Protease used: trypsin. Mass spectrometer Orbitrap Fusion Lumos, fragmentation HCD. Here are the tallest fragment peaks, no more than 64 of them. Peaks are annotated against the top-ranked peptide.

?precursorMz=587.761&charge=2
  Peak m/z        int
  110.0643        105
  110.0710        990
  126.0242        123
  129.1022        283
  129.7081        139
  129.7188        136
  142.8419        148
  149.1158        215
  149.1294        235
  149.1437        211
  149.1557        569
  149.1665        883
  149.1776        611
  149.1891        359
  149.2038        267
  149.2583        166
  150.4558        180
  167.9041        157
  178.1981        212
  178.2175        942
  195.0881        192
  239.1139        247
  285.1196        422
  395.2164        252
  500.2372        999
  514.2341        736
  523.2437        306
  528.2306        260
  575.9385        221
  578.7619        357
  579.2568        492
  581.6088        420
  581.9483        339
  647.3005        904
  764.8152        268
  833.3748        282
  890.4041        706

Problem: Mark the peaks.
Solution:
mz,ion
110.07,Imm-H
239.11,b2
285.12,y2
395.22,b3
514.23,b8++
578.76,p-H2O++
647.30,b5
833.37,b6
890.40,b7

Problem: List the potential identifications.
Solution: THRHDWGHE
Conf.: 99%

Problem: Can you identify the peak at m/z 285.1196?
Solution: The peak at m/z 285.1196 is y2: the last 2 residues (HE), charge 1+.

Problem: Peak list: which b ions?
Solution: b2, b3, b5, b6, b7 and b8.

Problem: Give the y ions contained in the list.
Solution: y2.

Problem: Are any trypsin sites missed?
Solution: 1, located after R3.